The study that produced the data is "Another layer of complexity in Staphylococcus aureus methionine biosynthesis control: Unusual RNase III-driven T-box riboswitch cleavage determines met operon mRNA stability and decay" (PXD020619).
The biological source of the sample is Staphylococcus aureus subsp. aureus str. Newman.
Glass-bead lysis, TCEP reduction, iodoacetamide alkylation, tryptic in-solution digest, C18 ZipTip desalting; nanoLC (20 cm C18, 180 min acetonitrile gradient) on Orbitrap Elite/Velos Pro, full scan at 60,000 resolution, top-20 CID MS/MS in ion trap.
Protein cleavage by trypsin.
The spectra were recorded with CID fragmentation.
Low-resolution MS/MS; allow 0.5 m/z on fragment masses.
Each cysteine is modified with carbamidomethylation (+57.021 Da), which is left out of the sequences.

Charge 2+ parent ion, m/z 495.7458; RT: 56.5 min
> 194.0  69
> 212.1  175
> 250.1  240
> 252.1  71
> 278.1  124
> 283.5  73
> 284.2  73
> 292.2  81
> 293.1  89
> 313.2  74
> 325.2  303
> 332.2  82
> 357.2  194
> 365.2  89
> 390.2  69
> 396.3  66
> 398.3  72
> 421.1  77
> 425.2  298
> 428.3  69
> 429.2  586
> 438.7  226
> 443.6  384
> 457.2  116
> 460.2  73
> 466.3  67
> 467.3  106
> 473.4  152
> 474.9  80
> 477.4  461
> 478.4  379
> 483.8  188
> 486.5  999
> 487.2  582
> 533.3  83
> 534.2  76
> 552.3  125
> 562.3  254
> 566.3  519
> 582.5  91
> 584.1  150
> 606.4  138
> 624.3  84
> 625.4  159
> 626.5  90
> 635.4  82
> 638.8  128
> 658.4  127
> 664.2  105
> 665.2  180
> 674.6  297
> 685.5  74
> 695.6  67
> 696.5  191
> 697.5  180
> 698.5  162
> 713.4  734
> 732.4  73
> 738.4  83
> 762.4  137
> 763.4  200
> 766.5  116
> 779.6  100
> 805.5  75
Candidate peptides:
1. NYFHPFR[+10.0083] (0.99)
PTMs: a heavy SILAC label on R7
Elemental formula: C42[13C]6H61N9[15N]4O10
Calculated mass: 989.4747 Da
Mass error: +2.4 ppm
Matched intensity: 36%
Bonds covered: 5 of 6
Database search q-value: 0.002
Protein's organism: Staphylococcus aureus
Residues the ladder does not order: F6-R7
Peaks accounted for: a2 250.1 | b2 278.1 | y2 332.2 | y5²⁺ 357.2 | b3 425.2 | y3 429.2 | y6²⁺ 438.7 | parent-H2O²⁺ 486.5 | b4 562.3 | y4 566.3 | y5 713.4